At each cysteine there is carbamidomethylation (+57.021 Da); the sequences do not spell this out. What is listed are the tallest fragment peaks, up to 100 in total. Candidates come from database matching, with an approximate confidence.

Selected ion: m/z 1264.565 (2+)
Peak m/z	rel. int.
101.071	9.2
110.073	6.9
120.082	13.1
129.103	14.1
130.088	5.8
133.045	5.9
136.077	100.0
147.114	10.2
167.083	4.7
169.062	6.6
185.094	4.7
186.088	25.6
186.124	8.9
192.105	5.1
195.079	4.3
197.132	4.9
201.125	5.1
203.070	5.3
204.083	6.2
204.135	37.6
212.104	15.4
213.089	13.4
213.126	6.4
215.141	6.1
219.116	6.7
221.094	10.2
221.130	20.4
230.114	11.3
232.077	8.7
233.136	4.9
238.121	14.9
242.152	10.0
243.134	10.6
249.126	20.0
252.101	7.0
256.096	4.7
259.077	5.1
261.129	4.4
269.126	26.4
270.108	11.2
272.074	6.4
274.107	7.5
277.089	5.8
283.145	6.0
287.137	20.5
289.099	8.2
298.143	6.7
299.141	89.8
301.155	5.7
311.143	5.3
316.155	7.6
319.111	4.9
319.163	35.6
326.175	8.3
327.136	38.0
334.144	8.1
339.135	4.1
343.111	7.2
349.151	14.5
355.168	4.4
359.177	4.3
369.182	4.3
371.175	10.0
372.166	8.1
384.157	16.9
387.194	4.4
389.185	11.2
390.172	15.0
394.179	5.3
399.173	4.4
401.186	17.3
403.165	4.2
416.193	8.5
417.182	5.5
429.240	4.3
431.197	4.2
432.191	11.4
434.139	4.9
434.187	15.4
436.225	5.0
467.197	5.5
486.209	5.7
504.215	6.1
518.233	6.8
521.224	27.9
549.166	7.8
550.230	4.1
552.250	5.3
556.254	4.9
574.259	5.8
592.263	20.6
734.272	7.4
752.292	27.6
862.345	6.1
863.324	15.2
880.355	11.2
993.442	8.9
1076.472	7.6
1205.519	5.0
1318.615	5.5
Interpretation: YYGQTFADSILEM(+15.99)LQCASDDGK
Probability: 99%
Mods: oxidation on M13; Monoisotopic mass: 2527.0883 Da; Bonds covered: 11 of 21; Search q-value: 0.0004; Order not fixed by the main ion series: Q4-M13
Explained peaks: 101.071 is Imm-Q, 120.082 is Imm-F, 129.103 is y1-H2O, 130.088 is y1-NH3, 133.045 is Imm-C(cam), 136.077 is Imm-Y, 147.114 is y1, 186.088 is int GQ, 186.124 is y2-H2O, 201.125 is int SI, 203.070 is int DS, 204.083 is int CA-CO, 204.135 is y2, 212.104 is int QT-H2O, 215.141 is int LE-CO, 219.116 is int FA, 221.094 is int YG, 221.130 is int TF-CO, 230.114 is int QT, 232.077 is int CA, 233.136 is int M(+15.99)L-CO, 242.152 is int LQ, 243.134 is int LE, 249.126 is int TF, 256.096 is int ADS-H2O, 259.077 is int EM(+15.99)-H2O, 261.129 is int M(+15.99)L, 269.126 is int GQT-H2O, 274.107 is int ADS, 277.089 is int EM(+15.99), 287.137 is int GQT, 289.099 is int QC, 298.143 is int DSI-H2O, 299.141 is a2, 301.155 is y3-H2O, 316.155 is int DSI, 319.111 is int CAS, 319.163 is y3, 327.136 is b2, 334.144 is int FAD, 349.151 is int YGQ, 384.157 is b3, 389.185 is int M(+15.99)LQ, 390.172 is int LEM(+15.99), 429.240 is int DSIL, 434.139 is int CASD, 434.187 is y4, 518.233 is int EM(+15.99)LQ, 521.224 is y5, 592.263 is y6, 752.292 is y7, 862.345 is y8-H2O, 863.324 is y8-NH3, 880.355 is y8, 993.442 is y9, 1076.472 is y10-CH4SO, 1205.519 is y11-CH4SO

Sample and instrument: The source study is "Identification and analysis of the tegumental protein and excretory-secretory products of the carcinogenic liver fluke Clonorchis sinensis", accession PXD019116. Species in the dataset: Rattus norvegicus and Clonorchis sinensis. Experimental condition: time: adult stage. Cleavage enzyme: trypsin. The instrument used was LTQ Orbitrap Elite.